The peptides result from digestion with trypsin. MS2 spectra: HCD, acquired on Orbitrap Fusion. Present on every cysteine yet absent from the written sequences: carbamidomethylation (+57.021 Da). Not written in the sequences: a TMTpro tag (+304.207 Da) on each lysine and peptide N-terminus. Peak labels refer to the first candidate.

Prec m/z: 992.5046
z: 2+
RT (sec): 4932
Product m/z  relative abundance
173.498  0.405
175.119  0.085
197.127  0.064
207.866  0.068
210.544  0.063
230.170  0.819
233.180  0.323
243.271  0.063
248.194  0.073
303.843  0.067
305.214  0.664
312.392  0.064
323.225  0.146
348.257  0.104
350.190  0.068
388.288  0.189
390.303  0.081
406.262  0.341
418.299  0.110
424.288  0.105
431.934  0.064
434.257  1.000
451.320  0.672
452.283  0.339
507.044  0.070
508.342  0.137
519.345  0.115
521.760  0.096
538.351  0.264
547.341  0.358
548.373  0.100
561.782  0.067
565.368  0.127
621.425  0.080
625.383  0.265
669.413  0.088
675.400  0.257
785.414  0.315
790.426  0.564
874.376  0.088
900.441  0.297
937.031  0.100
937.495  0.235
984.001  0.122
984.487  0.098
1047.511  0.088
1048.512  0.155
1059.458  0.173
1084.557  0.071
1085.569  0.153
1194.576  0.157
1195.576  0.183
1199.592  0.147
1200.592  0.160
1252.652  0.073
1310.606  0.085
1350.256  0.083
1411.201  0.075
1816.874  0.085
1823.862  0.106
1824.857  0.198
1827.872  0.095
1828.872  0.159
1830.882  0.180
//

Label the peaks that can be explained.
y1 +K at 451.320, y2 +S at 538.351, y3 +S at 625.383, y4 +C at 785.414, y5 +D at 900.441, y6 +F at 1047.511, y7 +F at 1194.576, b1 +E at 434.257, b2 +I at 547.341, b3 +Q at 675.400, b4 +D at 790.426, b5 +F at 937.495, b6 +F at 1084.557, b7 +D at 1199.592, a1 at 406.262, a2 at 519.345, whole tag at 305.214, y7 M+1 at 1195.576, b7 M+1 at 1200.592

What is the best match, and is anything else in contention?
1. EIQDFFDCSSK | 99%

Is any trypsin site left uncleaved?
There are none.